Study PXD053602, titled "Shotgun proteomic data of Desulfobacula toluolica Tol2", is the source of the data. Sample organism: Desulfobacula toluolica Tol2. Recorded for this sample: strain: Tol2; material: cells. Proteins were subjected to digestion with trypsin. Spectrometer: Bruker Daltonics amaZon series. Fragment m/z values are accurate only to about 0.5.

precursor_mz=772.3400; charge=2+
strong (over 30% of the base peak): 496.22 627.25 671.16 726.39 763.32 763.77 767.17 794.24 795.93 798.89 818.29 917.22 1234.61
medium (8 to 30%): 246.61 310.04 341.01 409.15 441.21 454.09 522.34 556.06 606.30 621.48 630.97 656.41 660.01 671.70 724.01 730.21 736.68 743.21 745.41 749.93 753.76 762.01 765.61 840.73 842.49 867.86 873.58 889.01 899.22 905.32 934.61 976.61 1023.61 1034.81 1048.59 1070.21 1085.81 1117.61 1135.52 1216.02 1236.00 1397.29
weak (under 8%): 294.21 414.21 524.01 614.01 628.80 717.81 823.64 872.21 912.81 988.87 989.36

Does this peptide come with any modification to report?
Yes, the following: cyclisation to pyroglutamate on the N-terminus.

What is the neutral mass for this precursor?
Subtract 1.00728 from the m/z and multiply the result by 2: 1542.665 Da.

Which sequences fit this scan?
{"[-17.0265]-QLDDTDFVMSVYK": 0.99}

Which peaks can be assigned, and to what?
310.04  y(2)
409.15  y(3)
496.22  y(4)
556.06  b(5)
627.25  y(5)
671.16  b(6)
726.39  y(6)
763.77  precursor-H2O²⁺
818.29  b(7)
899.22  b(8)-H2O
917.22  b(8)
1135.52  b(10)
1234.61  b(11)